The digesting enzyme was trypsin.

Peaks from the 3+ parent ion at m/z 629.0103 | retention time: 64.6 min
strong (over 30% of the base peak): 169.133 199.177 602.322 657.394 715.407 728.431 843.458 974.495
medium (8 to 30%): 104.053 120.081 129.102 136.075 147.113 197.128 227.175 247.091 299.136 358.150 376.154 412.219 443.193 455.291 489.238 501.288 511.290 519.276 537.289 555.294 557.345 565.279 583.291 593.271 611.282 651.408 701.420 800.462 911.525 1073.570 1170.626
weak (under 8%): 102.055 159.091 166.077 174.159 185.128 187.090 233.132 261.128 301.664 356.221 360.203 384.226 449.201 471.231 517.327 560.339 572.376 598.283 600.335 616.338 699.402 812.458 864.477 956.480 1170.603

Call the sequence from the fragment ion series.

A neutral mass of 1884.009 Da follows from the precursor at m/z 629.0103 with charge 3+.

The y ladder begins at 19.018 (water plus a proton) and is read from the C-terminus:
y1 147.113: +128.095 = K
y 560.339: +413.226 = residues not identified by this step
y 657.394: +97.055 = P
y 728.431: +71.037 = A
y 843.458: +115.027 = D
y 974.495: +131.037 = M
y 1073.570: +99.075 = V
y 1170.626: +97.056 = P
Beyond the last y ion, up to the whole peptide (MH+): 714.39 = residues not identified by this step

We read the b series from the N-terminus, starting from a proton (1.007):
b2 227.175: +226.168 = tentatively L/I + L/I
b3 356.221: +129.046 = E
b4 455.291: +99.070 = V
b5 602.322: +147.031 = M(+15.99)
b6 715.407: +113.085 = L/I
b7 812.458: +97.051 = P
b8 911.525: +99.067 = V

Sequence with mass gaps: [226.168 Da]EVM(ox)LPVMDAP[413.226 Da]K. Mass does not tell L from I, so L stands for either.

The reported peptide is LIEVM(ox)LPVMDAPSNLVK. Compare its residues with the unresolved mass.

226.168 = LI (calculated 226.168)
413.226 = SNLV (calculated 413.227)
Peptide mass: 1884.010 Da (calculated).

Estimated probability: 0.99
Annotation: 147.113 = y1, 560.339 = y5, 657.394 = y6, 728.431 = y7, 843.458 = y8, 974.495 = y9, 1073.570 = y10, 537.289 = y10 2+, 1170.626 = y11, 227.175 = b2, 356.221 = b3, 455.291 = b4, 602.322 = b5, 715.407 = b6, 812.458 = b7, 911.525 = b8, 129.102 = y1-H2O, 956.480 = y9-H2O, 651.408 = b6-CH4SO, 199.177 = a2, 169.133 = internal PV-CO, 197.128 = internal PV, 233.132 = internal M(ox)L-CO, 261.128 = internal M(ox)L, 299.136 = internal PSN, 376.154 = internal EVM(ox), 412.219 = internal PSNL, 443.193 = internal PVMD, 489.238 = internal IEVM(ox), 511.290 = internal PSNLV, 611.282 = internal PVMDAP, 102.055 = E immonium, 104.053 = M immonium